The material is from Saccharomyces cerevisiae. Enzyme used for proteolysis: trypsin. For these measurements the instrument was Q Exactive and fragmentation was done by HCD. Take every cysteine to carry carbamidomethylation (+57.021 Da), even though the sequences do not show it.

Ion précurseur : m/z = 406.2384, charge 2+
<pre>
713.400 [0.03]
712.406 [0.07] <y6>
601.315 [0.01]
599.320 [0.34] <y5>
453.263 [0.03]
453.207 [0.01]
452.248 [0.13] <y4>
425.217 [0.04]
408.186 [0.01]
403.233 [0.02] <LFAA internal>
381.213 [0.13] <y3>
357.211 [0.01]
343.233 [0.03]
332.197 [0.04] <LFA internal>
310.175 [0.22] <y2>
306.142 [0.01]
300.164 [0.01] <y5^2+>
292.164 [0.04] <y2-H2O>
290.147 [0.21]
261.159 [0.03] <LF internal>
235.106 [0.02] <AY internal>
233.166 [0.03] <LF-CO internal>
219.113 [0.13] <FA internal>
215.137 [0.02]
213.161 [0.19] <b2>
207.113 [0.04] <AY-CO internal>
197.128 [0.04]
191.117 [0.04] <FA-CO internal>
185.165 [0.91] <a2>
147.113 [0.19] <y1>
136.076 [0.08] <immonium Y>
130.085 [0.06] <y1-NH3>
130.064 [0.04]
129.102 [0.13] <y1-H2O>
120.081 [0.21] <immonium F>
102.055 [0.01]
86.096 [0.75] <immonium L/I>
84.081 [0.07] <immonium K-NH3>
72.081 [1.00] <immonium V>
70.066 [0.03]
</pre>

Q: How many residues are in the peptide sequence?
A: A total of 7 residues.

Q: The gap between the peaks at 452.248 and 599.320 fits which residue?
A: A gap of 147.072 fits phenylalanine (F), residue mass 147.068.

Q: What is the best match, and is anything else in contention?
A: {"VLFAAYK": 0.99}

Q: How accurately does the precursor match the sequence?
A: Compared with the calculated m/z (406.2393), the error amounts to -2.1 ppm.

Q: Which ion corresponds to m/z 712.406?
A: m/z: 712.406 | Ion: y6 | Description: the last 6 residues (LFAAYK), charge 1+

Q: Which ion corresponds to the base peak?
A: m/z 72.081, ion immonium V, the immonium ion of valine.

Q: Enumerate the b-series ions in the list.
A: b2.